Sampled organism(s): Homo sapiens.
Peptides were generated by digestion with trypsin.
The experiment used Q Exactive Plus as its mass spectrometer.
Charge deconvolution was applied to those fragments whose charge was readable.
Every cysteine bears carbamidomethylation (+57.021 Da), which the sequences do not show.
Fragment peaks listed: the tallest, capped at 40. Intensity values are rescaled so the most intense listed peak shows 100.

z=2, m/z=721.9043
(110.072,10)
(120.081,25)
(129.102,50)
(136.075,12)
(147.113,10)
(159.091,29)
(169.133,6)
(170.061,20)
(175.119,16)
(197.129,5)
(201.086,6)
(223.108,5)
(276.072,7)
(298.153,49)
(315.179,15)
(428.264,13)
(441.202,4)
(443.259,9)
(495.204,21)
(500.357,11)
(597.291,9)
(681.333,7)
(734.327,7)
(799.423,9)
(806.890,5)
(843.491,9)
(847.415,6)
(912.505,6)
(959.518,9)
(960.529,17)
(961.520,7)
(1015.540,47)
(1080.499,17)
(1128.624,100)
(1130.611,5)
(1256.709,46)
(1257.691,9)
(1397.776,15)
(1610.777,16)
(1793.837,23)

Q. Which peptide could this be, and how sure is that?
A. WKLGDDIDLIVR, probability 99%

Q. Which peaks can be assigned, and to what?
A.
y1: 175.119
y4: 500.357
y7: 843.491
y9: 1015.540
y10: 1128.624
y11: 1256.709
b2: 315.179
b3: 428.264
b2-NH3: 298.153
immonium W: 159.091

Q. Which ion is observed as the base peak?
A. Ion: y10. m/z: 1128.624. Corresponds to the last 10 residues (LGDDIDLIVR), charge 1+.

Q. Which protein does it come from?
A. Eukaryotic translation initiation factor 3 subunit D (EIF3D, O15371), residues 363 to 374.